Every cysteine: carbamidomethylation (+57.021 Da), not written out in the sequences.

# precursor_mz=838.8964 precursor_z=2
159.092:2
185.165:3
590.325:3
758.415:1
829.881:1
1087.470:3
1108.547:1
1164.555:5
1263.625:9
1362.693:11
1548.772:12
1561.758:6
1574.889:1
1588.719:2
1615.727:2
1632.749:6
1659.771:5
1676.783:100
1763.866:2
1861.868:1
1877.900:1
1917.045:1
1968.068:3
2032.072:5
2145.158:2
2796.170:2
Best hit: unidentified

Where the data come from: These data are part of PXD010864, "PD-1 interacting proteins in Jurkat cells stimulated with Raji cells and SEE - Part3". Taxonomy: Homo sapiens. Experimental condition: strain: Jurkat T cells with Raji B cells; material: cell lysate; extract: Strep-Tactin affinity purification of PD-1 complexes. Protease used: trypsin. Source instrument: Orbitrap Fusion Lumos. Multiply charged fragments may be listed at their singly charged m/z, since the data were charge-deconvoluted.